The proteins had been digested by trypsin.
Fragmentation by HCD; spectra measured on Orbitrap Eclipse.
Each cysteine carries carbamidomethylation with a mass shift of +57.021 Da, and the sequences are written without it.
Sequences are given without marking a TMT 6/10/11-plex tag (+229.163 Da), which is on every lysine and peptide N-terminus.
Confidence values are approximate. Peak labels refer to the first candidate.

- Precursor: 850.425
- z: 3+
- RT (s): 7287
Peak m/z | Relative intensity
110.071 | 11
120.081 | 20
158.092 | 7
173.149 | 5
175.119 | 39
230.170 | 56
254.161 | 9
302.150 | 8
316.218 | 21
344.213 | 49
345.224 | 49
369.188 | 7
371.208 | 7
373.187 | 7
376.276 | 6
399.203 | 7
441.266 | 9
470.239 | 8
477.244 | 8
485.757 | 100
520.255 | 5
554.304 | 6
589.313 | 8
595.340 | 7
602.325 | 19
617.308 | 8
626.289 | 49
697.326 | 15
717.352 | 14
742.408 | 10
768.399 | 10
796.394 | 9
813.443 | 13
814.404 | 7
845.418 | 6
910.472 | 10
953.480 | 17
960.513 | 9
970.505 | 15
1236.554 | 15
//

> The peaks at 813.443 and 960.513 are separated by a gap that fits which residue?
Delta = 147.070; match: phenylalanine (F) (residue mass 147.068).

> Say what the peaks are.
175.119: y1; 345.224: y3; 602.325: y6; 717.352: y7; 970.505: y9; 485.757: y9^2; 344.213: b1; 441.266: b2; 595.340: b4; 742.408: b5; 813.443: b6; 960.513: b7; 158.092: y1-NH3; 953.480: y9-NH3; 477.244: y9-NH3^2; 316.218: a1; 254.161: internal-PR; 302.150: internal-PGF; 369.188: internal-DPR; 373.187: internal-PGFA; 399.203: internal-PPGF; 470.239: internal-PPGFA; 520.255: internal-PGFAF; 617.308: internal-PPGFAF; 626.289: internal-PRDAAD; 120.081: immonium F; 230.170: intact tag

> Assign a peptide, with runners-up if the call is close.
NPPGFAFVEFEDPRDAADAVR
Assignment confidence: 0.99
Other contenders: none

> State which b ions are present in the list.
b1, b2, b4, b5, b6 and b7.